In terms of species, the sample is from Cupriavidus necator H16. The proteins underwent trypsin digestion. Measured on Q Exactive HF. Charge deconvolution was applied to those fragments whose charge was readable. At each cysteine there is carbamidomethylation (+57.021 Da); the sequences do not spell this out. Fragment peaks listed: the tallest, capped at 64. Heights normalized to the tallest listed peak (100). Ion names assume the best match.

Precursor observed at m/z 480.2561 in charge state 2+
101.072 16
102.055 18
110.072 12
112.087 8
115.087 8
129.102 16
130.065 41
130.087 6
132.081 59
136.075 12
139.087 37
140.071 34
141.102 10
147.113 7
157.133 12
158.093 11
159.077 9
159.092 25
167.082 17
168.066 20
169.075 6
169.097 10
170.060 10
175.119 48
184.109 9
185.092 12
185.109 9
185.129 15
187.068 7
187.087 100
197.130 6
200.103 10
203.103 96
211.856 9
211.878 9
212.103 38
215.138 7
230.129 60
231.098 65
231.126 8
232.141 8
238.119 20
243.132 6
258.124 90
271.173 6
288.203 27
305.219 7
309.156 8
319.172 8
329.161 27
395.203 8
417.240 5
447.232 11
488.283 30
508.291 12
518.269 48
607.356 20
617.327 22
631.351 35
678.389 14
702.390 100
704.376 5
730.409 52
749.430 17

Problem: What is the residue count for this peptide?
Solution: 9 residues in total.

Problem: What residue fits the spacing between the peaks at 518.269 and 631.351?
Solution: With a residue mass of 113.084, leucine or isoleucine (L/I) matches the gap of 113.082.

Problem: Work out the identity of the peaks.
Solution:
- y1, 175.119
- y2, 232.141
- y3, 319.172
- y4, 447.232
- y5, 518.269
- y6, 631.351
- y7, 702.390
- b2, 258.124
- b3, 329.161
- y1-NH3, 158.093
- a2, 230.129
- Imm-Q, 101.072
- Imm-R-NH3, 112.087
- Imm-W, 159.092

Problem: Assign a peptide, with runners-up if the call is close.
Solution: AWALAQSGR [0.99]